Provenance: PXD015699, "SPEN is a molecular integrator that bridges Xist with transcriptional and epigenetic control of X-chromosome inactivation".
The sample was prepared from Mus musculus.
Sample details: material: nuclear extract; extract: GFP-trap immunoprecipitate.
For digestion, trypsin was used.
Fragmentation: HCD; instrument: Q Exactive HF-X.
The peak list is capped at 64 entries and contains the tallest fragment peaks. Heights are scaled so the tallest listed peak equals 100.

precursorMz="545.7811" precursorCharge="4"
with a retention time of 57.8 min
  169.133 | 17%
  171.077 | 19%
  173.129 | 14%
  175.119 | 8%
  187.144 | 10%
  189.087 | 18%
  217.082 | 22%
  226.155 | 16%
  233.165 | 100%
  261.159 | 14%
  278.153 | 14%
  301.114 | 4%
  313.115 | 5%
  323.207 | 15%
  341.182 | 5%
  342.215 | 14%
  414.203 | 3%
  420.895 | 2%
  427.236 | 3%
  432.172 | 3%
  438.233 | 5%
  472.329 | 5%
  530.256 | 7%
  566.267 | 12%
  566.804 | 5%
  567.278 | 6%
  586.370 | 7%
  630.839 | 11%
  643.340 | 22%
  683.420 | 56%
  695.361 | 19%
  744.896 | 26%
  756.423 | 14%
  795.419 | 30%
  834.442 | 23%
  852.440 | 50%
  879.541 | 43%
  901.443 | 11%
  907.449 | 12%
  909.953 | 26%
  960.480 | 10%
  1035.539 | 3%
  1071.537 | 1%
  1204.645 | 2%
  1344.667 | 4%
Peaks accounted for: 278.153 -> y2 +MK; 630.839 -> y10++; 420.895 -> y10+++; 695.361 -> y11++ +E; 744.896 -> y12++ +V; 795.419 -> y13++ +T; 852.440 -> y14++ +N; 909.953 -> y15++ +D; 960.480 -> y16++ +T; 261.159 -> b2 +FI; 901.443 -> y15-NH3++; 233.165 -> a2; 189.087 -> int(TD-CO); 217.082 -> int(TD); 432.172 -> int(TDNT)
What it could be:
1. FITDNTVEERIVERAEMK: high
Modifications: none | Formula: C93H154N26O32S | Monoisotopic mass: 2179.0943 Da | Intensity explained: 50% | Cleavages seen: 8 of 17 | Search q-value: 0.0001 | Source protein: SWI/SNF-related matrix-associated actin-dependent regulator of chromatin subfamily A member 5 (Smarca5, Q91ZW3) | Taxon: Mus musculus | Measured neutral mass: 2179.095 Da | Stretches of unproven order: F1-I2, E9-E16, M17-K18
Likely co-fragmented peptide: TKDGQILPVPNVVVR/3 at m/z 545.66, with 175.119 -> y1; 530.256 -> b5; 586.370 -> y5; 643.340 -> b6; 683.420 -> y6; 756.423 -> b7; 879.541 -> y8